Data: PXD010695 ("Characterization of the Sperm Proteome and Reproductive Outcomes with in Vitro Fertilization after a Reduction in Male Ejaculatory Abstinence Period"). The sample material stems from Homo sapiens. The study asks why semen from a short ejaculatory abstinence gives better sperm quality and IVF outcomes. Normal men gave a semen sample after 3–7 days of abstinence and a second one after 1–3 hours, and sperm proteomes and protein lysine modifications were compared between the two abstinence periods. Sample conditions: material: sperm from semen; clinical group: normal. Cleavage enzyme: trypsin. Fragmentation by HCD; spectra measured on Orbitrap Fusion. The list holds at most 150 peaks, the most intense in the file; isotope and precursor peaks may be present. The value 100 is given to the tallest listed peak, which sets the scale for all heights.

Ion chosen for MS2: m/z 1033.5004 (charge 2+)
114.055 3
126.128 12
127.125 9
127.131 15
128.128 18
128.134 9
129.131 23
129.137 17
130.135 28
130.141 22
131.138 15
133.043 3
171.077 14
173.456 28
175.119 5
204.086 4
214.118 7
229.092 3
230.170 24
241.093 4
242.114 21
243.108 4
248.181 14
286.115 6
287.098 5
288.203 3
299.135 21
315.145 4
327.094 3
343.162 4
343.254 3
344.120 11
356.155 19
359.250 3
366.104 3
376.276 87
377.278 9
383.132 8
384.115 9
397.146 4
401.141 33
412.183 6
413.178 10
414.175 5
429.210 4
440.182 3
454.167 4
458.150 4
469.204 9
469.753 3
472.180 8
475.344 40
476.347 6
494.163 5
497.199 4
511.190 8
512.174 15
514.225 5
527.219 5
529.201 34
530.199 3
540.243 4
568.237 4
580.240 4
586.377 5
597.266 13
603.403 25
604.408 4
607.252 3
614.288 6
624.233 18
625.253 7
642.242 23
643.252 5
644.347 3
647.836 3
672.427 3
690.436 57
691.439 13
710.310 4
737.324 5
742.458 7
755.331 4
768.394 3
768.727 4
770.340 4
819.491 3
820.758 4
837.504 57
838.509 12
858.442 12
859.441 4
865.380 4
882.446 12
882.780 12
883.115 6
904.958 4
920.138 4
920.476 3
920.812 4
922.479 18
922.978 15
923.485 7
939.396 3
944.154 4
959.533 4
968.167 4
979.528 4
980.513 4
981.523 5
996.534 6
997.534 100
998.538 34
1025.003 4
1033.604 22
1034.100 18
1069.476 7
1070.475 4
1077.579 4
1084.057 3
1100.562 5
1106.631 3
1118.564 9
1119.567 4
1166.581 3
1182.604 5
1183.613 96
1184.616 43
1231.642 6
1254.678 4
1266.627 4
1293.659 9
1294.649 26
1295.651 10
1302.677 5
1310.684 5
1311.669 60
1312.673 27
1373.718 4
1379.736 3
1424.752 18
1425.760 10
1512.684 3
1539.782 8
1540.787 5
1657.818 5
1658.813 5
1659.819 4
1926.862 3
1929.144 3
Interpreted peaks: y1 376.276 | y2 475.344 | y3 603.403 | y4 690.436 | y5 837.504 | y6 997.534 | y7 1183.613 | y8 1311.669 | y9 1424.752 | y10 1539.782 | b1 114.055 | b2 171.077 | b3 242.114 | b4 299.135 | b5 356.155 | b6 413.178 | b7 527.219 | b8 642.242 | b9 755.331 | b11 1069.476 | y1-17 359.250 | y3-17 586.377 | y4-18 672.427 | y5-18 819.491 | y6-18 979.528 | y6-17 980.513 | y7-17 1166.581 | y8-18 1293.659 | y8-17 1294.649 | b8-18 624.233 | b9-18 737.324 | b10-18 865.380 | a3 214.118 | internal GGN 229.092 | internal GAGG 243.108 | internal GGGN 286.115 | internal GND 287.098 | internal QW 315.145 | internal NDI 343.162 | internal GGND 344.120 | immonium C(cam) 133.043 | tag ion 230.170 | reporter 126.128 | reporter 127.125 | reporter 127.131 | reporter 128.128 | reporter 128.134 | reporter 129.131 | reporter 129.137 | reporter 130.135 | reporter 130.141 | reporter 131.138 | y1 M+1 377.278 | y2 M+1 476.347 | y3 M+1 604.408 | y4 M+1 691.439 | y5 M+1 838.509 | y6-17 M+1 981.523 | y6 M+1 998.538 | b11 M+1 1070.475 | y7 M+1 1184.616 | y8-17 M+1 1295.651 | y8 M+1 1312.673 | y9 M+1 1425.760 | y10 M+1 1540.787
Candidate: (+42.01)-AGAGGGNDIQWC(+57.02)FSQVK(+229.16) [0.99]
Chemical formula: C87[13C]4H137N24[15N]O28S
Theoretical neutral mass: 2064.9890 Da
Explained intensity: 67%
Bonds covered: 16 of 16
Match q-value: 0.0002
Source protein: Serine/threonine-protein phosphatase 2A 55 kDa regulatory subunit B alpha isoform (PPP2R2A, P63151)
Location: 2-18
Precursor neutral mass: 2064.986 Da
Stretches of unproven order: none